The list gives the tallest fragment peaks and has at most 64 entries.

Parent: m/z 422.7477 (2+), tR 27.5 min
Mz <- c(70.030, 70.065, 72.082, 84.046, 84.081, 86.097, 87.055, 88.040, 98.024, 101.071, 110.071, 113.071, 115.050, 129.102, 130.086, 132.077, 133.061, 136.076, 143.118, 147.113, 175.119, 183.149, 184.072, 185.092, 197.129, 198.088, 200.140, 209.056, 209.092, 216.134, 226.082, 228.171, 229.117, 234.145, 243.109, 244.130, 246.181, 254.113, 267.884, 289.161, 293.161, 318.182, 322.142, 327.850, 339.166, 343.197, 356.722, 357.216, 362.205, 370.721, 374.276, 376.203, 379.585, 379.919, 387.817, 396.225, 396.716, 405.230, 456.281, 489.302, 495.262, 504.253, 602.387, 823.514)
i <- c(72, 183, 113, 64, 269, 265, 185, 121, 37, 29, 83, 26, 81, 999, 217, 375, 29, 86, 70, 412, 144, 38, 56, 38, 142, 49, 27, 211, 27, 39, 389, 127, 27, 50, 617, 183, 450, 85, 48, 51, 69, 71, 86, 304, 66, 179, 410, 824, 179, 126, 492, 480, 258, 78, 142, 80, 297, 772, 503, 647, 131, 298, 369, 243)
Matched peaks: {"147.113": "y1", "246.181": "y2", "374.276": "y3", "489.302": "y4", "602.387": "y5", "243.109": "b2", "129.102": "y1-H2O", "130.086": "y1-NH3", "228.171": "y2-H2O", "356.722": "y6-H2O^2", "357.216": "y6-NH3^2", "226.082": "b2-NH3", "339.166": "b3-NH3", "87.055": "a1", "216.134": "internal-DK-CO", "229.117": "internal-ID", "244.130": "internal-DK", "343.197": "internal-DKV", "456.281": "internal-IDKV", "72.082": "Imm-V", "84.046": "Imm-Q-NH3", "84.081": "Imm-K-NH3", "86.097": "Imm-L/I", "88.040": "Imm-D", "101.071": "Imm-Q"}
Leading candidate: NQIDKVK, very strong, 99%
Modified residues: none
Chemical formula: C36H65N11O12
Calculated monoisotopic mass: 843.4814 Da
Mass error: -0.7 ppm
Intensity explained: 59%
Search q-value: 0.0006
Residues whose order the peaks leave open: N1-Q2

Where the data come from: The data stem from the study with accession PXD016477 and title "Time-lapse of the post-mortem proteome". organism=Mus musculus. Experimental condition: strain: CBB6F1; material: mandible (dentary); genotype: wild type; treatment: post-mortem at 21 °C; time: 24 h post-mortem. The digesting enzyme was trypsin. These spectra were measured on Q Exactive.